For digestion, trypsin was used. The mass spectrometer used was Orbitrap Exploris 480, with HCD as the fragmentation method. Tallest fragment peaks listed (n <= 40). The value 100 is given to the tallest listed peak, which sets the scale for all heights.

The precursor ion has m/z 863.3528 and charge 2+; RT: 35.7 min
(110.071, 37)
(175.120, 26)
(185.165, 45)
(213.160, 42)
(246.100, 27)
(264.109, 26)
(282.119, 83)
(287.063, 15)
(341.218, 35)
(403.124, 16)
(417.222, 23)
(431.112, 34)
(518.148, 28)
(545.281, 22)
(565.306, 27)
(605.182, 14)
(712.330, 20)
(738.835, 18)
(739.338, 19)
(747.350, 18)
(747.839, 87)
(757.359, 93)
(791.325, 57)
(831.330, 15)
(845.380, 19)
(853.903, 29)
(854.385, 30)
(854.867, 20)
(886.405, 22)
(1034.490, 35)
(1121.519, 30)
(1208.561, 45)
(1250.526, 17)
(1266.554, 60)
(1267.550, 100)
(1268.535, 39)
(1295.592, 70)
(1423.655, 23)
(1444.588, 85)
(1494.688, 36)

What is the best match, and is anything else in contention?
GSHC(mmts)SSSGDPAEYNLR, probability 99%

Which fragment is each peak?
110.071 [immonium H], 175.120 [y(1)], 264.109 [b(3)-H2O], 282.119 [b(3)], 287.063 [internal HC(mmts)], 403.124 [a(4)], 431.112 [b(4)], 518.148 [b(5)], 565.306 [y(4)], 605.182 [b(6)], 791.325 [y(14) 2+], 1034.490 [y(9)], 1121.519 [y(10)], 1208.561 [y(11)], 1295.592 [y(12)], 1444.588 [y(13)]

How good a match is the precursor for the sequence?
The expected m/z is 863.3514, making the error +1.6 ppm.

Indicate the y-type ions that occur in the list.
y1, y4, y9, y10, y11, y12, y13 and y14.

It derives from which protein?
Prelamin-A/C (Lmna, P48679), residues 569 to 584.